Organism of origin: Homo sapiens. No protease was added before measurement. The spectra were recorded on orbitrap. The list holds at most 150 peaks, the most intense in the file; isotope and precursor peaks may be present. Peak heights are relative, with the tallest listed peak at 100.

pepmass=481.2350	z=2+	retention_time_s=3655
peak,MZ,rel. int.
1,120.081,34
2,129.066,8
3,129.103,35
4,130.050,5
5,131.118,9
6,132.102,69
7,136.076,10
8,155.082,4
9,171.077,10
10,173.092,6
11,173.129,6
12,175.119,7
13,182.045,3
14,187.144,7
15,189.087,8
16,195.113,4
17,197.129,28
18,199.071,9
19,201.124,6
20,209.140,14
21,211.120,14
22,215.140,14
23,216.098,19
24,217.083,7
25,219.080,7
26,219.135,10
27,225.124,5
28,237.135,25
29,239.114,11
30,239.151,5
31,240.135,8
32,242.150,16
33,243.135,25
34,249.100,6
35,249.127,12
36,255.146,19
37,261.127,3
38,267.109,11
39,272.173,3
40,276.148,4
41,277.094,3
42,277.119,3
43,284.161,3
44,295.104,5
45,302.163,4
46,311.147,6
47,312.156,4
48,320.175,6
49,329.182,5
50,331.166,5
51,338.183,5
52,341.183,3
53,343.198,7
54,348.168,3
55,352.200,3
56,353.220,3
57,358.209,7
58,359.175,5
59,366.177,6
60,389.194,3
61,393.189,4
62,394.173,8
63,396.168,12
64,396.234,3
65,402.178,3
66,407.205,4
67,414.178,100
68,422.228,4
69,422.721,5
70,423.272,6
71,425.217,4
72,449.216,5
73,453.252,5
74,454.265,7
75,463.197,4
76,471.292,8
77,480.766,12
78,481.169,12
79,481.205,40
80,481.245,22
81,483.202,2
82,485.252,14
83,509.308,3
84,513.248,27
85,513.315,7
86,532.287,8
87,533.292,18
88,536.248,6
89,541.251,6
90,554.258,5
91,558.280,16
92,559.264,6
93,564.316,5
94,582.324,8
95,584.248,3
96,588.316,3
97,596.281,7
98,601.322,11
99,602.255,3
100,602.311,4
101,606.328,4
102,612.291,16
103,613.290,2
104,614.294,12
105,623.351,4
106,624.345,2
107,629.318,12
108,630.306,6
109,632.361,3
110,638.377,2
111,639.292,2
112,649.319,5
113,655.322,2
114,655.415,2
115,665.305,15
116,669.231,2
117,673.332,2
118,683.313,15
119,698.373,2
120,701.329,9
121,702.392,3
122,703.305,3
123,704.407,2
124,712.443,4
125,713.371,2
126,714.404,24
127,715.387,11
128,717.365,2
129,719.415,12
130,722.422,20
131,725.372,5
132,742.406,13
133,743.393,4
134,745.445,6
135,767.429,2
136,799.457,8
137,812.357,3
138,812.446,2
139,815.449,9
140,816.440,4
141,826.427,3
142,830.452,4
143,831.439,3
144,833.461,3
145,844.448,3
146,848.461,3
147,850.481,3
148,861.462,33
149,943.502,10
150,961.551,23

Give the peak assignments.
- y1, 132.102
- b2, 277.119
- b3, 414.178
- b4, 513.248
- b5, 614.294
- b6, 701.329
- y2-18, 243.135
- b3-18, 396.168
- b5-18, 596.281
- b6-18, 683.313
- b7-18, 812.357
- a2, 249.127
- a4, 485.252
- a6, 673.332
- internal HVT-18, 320.175
- internal HVT, 338.183
- internal EHV-18, 348.168
- internal EHV, 366.177
- internal HVTS, 425.217
- immonium F, 120.081

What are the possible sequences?
FEHVTSEI
How sure: firm
Next best: -

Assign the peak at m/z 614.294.
Assignment for m/z 614.294: b5, i.e. the first 5 residues (FEHVT), charge 1+.

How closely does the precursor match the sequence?
Theory gives m/z 481.2349; the error is then +0.2 ppm.

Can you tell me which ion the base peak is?
m/z 414.178 is identified as b3, representing the first 3 residues (FEH), charge 1+.

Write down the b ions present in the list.
b2, b3, b4, b5 and b6.